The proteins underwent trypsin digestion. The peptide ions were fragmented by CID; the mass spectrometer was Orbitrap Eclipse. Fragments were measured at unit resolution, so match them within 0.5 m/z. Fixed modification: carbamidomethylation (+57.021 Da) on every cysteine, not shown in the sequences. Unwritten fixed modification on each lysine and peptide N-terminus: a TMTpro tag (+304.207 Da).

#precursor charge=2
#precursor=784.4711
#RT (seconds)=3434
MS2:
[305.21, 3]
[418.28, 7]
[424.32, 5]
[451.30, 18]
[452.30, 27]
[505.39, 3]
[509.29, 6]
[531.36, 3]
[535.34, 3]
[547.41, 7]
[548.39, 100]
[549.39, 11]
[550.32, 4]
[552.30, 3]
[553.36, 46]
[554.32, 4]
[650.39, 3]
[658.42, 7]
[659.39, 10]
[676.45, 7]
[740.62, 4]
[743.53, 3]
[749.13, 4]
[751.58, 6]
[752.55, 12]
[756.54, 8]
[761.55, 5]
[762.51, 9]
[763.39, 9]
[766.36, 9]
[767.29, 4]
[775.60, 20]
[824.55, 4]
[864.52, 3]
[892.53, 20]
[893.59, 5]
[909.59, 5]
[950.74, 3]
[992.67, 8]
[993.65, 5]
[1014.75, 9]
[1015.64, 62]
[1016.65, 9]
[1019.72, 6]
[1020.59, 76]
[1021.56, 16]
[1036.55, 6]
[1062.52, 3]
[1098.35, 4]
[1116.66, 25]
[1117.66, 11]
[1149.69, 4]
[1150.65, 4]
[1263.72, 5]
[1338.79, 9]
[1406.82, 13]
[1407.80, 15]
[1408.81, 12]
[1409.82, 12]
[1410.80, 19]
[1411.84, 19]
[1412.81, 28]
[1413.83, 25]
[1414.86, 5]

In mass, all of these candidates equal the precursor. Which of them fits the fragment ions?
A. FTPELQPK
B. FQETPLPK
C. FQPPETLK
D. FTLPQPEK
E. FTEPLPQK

Candidate A, FTPELQPK. b and y ions with a match: 10 for A, 6 for B, 4 for C, 7 for D and 8 for E.

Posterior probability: 99%
Peaks accounted for: y1 (451.30) | y2 (548.39) | y3 (676.45) | y6 (1015.64) | y7 (1116.66) | b1 (452.30) | b2 (553.36) | b3 (650.39) | b5 (892.53) | b6 (1020.59) | b7 (1117.66) | y2-NH3 (531.36) | y3-H2O (658.42) | y3-NH3 (659.39) | b2-H2O (535.34) | b4-H2O (761.55) | a1 (424.32) | a5 (864.52) | p-H2O²⁺ (775.60) | y2 iso1 (549.39) | b2 iso1 (554.32) | b5 iso1 (893.59) | y6 iso1 (1016.65) | b6 iso1 (1021.56)